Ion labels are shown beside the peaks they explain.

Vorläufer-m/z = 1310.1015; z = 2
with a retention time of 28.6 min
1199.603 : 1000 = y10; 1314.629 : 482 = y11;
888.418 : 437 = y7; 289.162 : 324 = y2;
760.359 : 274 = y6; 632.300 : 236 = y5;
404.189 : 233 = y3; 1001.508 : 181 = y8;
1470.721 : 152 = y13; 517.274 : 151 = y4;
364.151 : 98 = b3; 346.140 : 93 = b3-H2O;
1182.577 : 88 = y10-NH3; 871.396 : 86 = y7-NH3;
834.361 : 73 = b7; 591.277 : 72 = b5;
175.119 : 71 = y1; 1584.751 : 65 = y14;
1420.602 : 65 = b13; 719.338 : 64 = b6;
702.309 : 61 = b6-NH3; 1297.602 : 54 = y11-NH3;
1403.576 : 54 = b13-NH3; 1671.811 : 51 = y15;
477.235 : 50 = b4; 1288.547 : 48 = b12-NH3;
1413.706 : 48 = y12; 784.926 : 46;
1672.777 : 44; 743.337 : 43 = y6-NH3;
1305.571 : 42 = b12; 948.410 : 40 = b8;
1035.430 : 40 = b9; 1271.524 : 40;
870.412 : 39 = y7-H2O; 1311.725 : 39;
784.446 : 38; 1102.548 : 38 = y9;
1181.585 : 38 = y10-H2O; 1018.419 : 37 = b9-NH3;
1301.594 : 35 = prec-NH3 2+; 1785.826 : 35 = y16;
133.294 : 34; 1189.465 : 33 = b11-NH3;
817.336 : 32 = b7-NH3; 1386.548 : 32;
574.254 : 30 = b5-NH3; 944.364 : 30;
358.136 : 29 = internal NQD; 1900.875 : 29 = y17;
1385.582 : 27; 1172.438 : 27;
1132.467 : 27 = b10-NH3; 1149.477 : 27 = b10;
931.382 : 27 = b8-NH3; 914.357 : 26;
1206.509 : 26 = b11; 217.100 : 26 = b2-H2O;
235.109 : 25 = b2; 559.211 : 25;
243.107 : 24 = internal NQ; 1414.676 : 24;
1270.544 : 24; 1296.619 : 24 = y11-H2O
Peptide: FSELNQDNSNGVDPTLQQDIDNR [0.99]
PTMs: none
Formula: C107H167N33O44
Precursor error: +1.5 ppm
Bonds covered: 21 of 22

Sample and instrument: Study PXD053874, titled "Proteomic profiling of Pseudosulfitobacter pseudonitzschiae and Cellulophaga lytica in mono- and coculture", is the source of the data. The study covers Cellulophaga lytica and Pseudosulfitobacter pseudonitzschiae. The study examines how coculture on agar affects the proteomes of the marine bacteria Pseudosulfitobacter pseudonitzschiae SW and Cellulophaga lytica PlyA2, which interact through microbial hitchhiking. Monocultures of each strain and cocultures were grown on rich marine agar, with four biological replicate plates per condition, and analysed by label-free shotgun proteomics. Recorded for this sample: material: cells from agar colonies; medium: RMAR agar (1.2% agar). Digestion enzyme: trypsin. Fragmentation was carried out by HCD, with Orbitrap Exploris 480 as the instrument.